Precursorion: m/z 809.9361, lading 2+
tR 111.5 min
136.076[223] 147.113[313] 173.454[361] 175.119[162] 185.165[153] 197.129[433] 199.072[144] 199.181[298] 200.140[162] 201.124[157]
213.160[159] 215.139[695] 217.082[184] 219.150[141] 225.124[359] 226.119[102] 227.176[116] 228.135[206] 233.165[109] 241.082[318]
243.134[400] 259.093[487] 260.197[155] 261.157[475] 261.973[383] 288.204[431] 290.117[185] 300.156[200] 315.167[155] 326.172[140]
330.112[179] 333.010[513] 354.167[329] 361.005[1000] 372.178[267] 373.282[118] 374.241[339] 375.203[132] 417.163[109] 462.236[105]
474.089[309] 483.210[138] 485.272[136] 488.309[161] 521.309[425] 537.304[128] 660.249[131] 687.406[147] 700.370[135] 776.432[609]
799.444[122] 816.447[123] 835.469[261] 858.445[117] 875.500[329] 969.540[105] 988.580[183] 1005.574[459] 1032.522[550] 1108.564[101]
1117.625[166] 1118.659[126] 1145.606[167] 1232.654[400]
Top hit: ELEELGLSNIFINK (prob. 99%)
Chemical formula: C73H119N17O24 | Calculated mass: 1617.8614 Da | Precursor mass error: -2.3 ppm | Protein's organism: Fusobacterium nucleatum | Measured neutral mass: 1617.858 Da | Order not fixed by the main ion series: E1-L2, G6-L7, S8-I10
Peaks accounted for:
147.113  y1
215.139  a2
225.124  b2-H2O
243.134  b2
261.157  y2
300.156  internal ELG
315.167  internal LSN
354.167  b3-H2O
372.178  b3
374.241  y3
375.203  internal NIF
462.236  internal SNIF
483.210  b4-H2O
521.309  y4
835.469  y7
1005.574  y9
1118.659  y10

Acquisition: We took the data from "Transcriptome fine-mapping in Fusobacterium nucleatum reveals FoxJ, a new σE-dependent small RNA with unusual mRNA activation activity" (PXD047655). The specimen is from Fusobacterium nucleatum subsp. nucleatum ATCC 23726. Experimental condition: strain: ATCC 23726; material: cells; genome: NZ_CP028109.1. Proteolysis: trypsin. Tandem mass spectra were obtained on Orbitrap Fusion by means of HCD fragmentation.